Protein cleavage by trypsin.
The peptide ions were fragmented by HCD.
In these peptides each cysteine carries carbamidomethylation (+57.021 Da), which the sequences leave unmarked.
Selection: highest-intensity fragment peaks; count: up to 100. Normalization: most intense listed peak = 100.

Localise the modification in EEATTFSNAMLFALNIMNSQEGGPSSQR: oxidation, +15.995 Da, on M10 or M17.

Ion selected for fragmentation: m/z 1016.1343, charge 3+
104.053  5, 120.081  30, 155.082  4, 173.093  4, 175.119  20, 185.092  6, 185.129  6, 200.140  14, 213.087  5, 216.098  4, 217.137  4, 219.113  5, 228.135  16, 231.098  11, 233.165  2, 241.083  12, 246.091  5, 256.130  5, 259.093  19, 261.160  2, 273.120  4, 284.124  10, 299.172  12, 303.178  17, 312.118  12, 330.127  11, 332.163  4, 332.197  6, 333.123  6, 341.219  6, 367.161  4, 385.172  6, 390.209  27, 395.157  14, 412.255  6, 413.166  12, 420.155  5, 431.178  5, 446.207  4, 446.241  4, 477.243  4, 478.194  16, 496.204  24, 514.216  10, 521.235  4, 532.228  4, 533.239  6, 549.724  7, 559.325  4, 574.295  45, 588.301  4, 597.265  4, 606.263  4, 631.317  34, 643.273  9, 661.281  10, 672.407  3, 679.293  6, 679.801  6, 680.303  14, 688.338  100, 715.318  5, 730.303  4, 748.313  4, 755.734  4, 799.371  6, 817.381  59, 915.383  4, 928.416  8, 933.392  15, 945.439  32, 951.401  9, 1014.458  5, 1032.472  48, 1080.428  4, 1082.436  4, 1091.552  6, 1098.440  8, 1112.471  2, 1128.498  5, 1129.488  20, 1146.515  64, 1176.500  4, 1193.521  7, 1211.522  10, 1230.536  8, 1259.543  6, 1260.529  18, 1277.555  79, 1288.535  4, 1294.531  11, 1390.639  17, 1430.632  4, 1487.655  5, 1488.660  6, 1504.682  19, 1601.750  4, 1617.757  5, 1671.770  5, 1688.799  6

y12 at 1277.555, y13 at 1390.639 and y14 at 1504.682 will fit M10 but will not fit M17. The location is M10: EEATTFSNAM(ox)LFALNIMNSQEGGPSSQR.

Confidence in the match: 0.99
Fragment matches:
  175.12 y1 +R
  303.18 y2 +Q
  390.21 y3 +S
  477.24 y4 +S
  574.30 y5 +P
  631.32 y6 +G
  688.34 y7 +G
  817.38 y8 +E
  945.44 y9 +Q
  1032.47 y10 +S
  1146.52 y11 +N
  1277.56 y12 +M
  1390.64 y13 +I
  1504.68 y14 +N
  1617.76 y15 +L
  1688.80 y16 +A
  259.09 b2 +EE
  330.13 b3 +A
  431.18 b4 +T
  532.23 b5 +T
  679.29 b6 +F
  951.40 b9 +SNA
  1098.44 b10 +M(ox)
  1211.52 b11 +L
  799.37 y8-H2O
  928.42 y9-NH3
  1014.46 y10-H2O
  1128.50 y11-H2O
  1129.49 y11-NH3
  1259.54 y12-H2O
  1260.53 y12-NH3
  1487.66 y14-NH3
  1671.77 y16-NH3
  241.08 b2-H2O
  312.12 b3-H2O
  413.17 b4-H2O
  514.22 b5-H2O
  661.28 b6-H2O
  748.31 b7-H2O
  933.39 b9-H2O
  1080.43 b10-H2O
  1193.52 b11-H2O
  231.10 a2
  155.08 GP internal
  173.09 AT internal
  185.09 PS internal
  185.13 AL internal
  200.14 LN-CO internal
  216.10 SQ internal
  219.11 FA internal
  228.14 LN internal
  233.17 LF-CO internal
  246.09 MN internal
  261.16 LF internal
  273.12 SNA internal
  299.17 ALN internal
  332.16 AM(ox)L internal
  332.20 LFA internal
  333.12 NAM(ox) internal
  341.22 LNI internal
  412.26 ALNI internal
  420.16 SNAM(ox) internal
  446.21 NAM(ox)L internal
  446.24 FALN internal
  104.05 Imm-M
  120.08 Imm-F
  1488.66 y14-NH3 isotope